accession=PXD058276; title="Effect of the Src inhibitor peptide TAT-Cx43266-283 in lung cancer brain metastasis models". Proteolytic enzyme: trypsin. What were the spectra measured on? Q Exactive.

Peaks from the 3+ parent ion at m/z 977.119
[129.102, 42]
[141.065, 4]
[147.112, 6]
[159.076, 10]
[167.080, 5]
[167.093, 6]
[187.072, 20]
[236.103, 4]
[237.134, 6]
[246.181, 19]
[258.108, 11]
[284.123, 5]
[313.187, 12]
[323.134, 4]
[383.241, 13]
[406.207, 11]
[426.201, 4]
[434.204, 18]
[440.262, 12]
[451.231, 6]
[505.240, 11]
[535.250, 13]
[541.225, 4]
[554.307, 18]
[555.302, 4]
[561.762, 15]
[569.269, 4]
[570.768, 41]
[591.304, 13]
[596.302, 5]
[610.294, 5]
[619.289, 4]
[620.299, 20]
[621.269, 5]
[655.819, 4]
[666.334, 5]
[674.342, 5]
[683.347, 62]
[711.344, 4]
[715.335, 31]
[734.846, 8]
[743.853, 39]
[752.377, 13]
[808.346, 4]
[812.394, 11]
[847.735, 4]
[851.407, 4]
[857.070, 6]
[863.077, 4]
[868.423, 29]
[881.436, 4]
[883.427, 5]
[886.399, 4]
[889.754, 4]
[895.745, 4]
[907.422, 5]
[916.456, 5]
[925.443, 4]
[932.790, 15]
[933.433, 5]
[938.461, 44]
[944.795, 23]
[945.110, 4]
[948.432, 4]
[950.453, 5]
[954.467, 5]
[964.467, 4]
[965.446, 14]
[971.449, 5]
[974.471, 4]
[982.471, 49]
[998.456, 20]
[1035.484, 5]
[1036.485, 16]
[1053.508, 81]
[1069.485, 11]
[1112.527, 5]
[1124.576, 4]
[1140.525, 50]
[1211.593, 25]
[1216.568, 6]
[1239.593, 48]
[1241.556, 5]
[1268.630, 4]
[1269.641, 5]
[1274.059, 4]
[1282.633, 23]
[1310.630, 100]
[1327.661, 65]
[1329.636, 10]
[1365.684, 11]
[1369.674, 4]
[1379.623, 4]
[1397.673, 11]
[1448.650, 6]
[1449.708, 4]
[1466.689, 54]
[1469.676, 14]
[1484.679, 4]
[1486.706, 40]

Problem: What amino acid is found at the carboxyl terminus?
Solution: K = lysine.

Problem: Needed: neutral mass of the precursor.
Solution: Subtract 1.00728 from the m/z and multiply the result by 3: 2928.335 Da.

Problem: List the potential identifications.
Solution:
- GEATAERPGEAAVASS(ph)PSKANGQENGHVK: fairly high

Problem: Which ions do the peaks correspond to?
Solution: 129.102 = y1-H2O; 147.112 = y1; 159.076 = a2; 187.072 = b2; 237.134 = int HV; 246.181 = y2; 258.108 = b3; 284.123 = int PGE; 313.187 = int PSK; 383.241 = y3; 406.207 = y7++; 426.201 = b9-H2O++; 440.262 = y4; 535.250 = b11++; 541.225 = b6-H2O; 554.307 = y5; 561.762 = b12-H2O++; 570.768 = b12++; 591.304 = y11++; 620.299 = b13++; 655.819 = b14++; 674.342 = y13-H2O++; 683.347 = y6; 715.335 = b7; 812.394 = b8; 851.407 = b9-H2O; 868.423 = y8; 886.399 = y17-H2O++; 925.443 = b20-H3PO4++; 964.467 = y9-H2O; 965.446 = y9-NH3; 971.449 = p-NH3+++; 982.471 = y9; 998.456 = b10; 1035.484 = y10-H2O; 1036.485 = y10-NH3; 1053.508 = y10; 1069.485 = b11; 1112.527 = a12; 1140.525 = b12; 1211.593 = a13; 1239.593 = b13; 1268.630 = y12; 1269.641 = y12 isotope; 1274.059 = b26++; 1282.633 = a14; 1310.630 = b14; 1365.684 = y13; 1369.674 = a15; 1397.673 = b15; 1466.689 = b16-H3PO4

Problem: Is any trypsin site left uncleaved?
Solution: Missed sites: 1, after K19.

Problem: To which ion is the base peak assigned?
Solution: Peak at m/z 1310.630, assigned b14: the first 14 residues (GEATAERPGEAAVA), charge 1+.